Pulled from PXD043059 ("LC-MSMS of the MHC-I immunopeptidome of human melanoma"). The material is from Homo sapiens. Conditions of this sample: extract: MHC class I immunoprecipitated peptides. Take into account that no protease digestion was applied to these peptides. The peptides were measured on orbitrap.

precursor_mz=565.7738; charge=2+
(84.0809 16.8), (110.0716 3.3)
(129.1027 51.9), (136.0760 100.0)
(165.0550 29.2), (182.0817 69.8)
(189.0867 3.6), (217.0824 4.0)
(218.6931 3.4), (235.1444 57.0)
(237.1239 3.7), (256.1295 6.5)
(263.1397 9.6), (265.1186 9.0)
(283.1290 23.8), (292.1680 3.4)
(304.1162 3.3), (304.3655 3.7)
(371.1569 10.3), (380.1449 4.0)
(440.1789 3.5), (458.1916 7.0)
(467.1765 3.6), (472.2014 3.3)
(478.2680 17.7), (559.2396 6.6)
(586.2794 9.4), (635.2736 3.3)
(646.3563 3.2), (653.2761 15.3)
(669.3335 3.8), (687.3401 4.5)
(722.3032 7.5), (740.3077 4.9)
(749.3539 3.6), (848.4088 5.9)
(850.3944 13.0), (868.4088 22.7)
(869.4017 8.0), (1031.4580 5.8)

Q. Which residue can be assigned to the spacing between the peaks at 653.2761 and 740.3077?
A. That is a gap of 87.0316, so it matches serine (S) (residue mass 87.0320).

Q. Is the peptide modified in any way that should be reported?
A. No, none to report.

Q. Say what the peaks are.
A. 182.0817 (y1 +Y), 283.1290 (y2 +T), 653.2761 (y6), 740.3077 (y7 +S), 868.4088 (y8 +K), 1031.4580 (y9 +Y), 263.1397 (b2 +VY), 478.2680 (b4 +KS), 646.3563 (b6 +PA), 848.4088 (b8 +SD), 265.1186 (y2-18), 380.1449 (y3-18), 467.1765 (y4-18), 635.2736 (y6-18), 722.3032 (y7-18), 850.3944 (y8-18), 235.1444 (a2), 189.0867 (internal DT-28), 217.0824 (internal DT), 256.1295 (internal SPA), 292.1680 (internal YK), 304.1162 (internal SDT), 371.1569 (internal PASD), 472.2014 (internal PASDT), 84.0809 (imm. K-17), 136.0760 (imm. Y)

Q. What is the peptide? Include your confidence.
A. VYKSPASDTY
Confidence: almost certain

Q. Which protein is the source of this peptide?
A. Nascent polypeptide-associated complex subunit alpha (NACA, Q13765), residues 111 to 120 (not unique: other genes encoding it, 1).

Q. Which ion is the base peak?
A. At m/z 136.0760 the ion is imm. Y, which denotes the immonium ion of tyrosine.

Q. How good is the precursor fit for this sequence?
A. m/z calculated: 565.7719. Resulting error: +3.4 ppm.